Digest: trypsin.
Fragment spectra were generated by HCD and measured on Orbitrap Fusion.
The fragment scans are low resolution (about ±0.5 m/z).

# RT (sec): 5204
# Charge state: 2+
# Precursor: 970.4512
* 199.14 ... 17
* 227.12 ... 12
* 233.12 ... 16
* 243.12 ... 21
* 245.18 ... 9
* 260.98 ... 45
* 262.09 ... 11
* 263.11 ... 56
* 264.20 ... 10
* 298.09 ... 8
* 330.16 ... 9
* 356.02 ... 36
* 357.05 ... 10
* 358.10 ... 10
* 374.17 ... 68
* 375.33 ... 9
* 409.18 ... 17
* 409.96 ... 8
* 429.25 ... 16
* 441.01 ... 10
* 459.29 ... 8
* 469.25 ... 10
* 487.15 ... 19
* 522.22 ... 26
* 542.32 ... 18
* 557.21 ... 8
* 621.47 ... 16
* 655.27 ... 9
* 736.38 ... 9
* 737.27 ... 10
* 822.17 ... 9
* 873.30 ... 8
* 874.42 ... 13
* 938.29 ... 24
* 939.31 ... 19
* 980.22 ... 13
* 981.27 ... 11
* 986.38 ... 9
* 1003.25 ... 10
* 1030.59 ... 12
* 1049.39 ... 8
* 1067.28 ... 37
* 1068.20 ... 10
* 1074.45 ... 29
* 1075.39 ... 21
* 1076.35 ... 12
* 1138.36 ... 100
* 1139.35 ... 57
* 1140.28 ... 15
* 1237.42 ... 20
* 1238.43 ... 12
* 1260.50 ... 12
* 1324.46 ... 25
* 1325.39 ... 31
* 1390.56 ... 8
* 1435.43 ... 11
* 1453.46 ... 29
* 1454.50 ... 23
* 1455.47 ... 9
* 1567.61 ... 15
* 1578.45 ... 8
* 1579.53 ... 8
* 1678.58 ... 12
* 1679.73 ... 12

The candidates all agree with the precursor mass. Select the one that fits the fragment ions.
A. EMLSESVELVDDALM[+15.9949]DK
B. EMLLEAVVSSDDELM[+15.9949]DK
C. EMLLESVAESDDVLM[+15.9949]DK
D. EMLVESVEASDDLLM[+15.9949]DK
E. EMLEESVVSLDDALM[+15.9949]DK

Option C: EMLLESVAESDDVLM[+15.9949]DK. Matches among the b and y ions: 7 for A, 10 for B, 17 for C, 8 for D and 8 for E.

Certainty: 0.99
Ion assignments:
- 233.12: a(2)
- 243.12: b(2)-H2O
- 260.98: b(2)
- 356.02: b(3)-H2O
- 357.05: b(3)-H2O isotope
- 374.17: b(3)
- 375.33: b(3) isotope
- 409.18: y(3)
- 459.29: a(4)
- 469.25: b(4)-H2O
- 487.15: b(4)
- 522.22: y(4)
- 736.38: y(6)
- 873.30: b(8)
- 938.29: y(8)
- 1049.39: y(9)-H2O
- 1067.28: y(9)
- 1068.20: y(9) isotope
- 1138.36: y(10)
- 1139.35: y(10) isotope
- 1237.42: y(11)
- 1238.43: y(11) isotope
- 1324.46: y(12)
- 1390.56: a(13)
- 1435.43: y(13)-H2O
- 1453.46: y(13)
- 1454.50: y(13) isotope
- 1678.58: b(15)